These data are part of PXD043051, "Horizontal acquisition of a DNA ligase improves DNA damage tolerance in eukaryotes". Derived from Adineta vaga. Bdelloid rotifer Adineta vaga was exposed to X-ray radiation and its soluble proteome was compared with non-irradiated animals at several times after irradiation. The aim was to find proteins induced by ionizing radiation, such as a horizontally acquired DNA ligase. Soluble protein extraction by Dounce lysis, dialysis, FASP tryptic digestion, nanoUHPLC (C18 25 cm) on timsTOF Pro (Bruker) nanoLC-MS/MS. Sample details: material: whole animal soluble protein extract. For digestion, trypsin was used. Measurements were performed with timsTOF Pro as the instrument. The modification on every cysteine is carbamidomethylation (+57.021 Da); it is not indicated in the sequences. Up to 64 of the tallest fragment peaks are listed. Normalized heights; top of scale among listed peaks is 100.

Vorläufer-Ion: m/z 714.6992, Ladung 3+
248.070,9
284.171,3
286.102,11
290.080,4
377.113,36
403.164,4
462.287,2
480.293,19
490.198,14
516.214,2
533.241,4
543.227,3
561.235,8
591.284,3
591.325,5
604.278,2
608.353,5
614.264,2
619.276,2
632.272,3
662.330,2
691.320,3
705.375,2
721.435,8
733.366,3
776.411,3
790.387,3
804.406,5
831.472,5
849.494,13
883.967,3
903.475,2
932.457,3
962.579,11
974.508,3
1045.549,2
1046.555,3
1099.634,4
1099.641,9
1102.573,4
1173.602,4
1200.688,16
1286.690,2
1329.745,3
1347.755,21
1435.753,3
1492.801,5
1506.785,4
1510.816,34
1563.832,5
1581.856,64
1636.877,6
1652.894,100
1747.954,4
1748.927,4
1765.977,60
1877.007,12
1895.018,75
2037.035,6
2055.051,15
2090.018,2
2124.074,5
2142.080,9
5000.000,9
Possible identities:
  SCELAAYFTHIQLQPVHK - leaning
  SCELAAYFTHLQLQPVHK - doubtful
Leucine and isoleucine cannot be told apart here.
Measured neutral mass: 2141.076 Da
Assigned peaks, taking the likeliest candidate:
- b2, 248.070
- y2, 284.171
- internal-CE, 290.080
- b3, 377.113
- internal-CEL, 403.164
- y4, 480.293
- b4, 490.198
- a5, 533.241
- b5-H2O, 543.227
- b5, 561.235
- y5-NH3, 591.325
- a6, 604.278
- y5, 608.353
- b6-H2O, 614.264
- b6, 632.272
- y6, 721.435
- y7, 849.494
- y8, 962.579
- y9, 1099.634
- y10, 1200.688
- y11-H2O, 1329.745
- y11, 1347.755
- y12-H2O, 1492.801
- y12, 1510.816
- y13-H2O, 1563.832
- y13, 1581.856
- y14, 1652.894
- y15-H2O, 1747.954
- y15, 1765.977
- y16-H2O, 1877.007
- y16, 1895.018
- y17-H2O, 2037.035
- y17, 2055.051
- precursor, 2142.080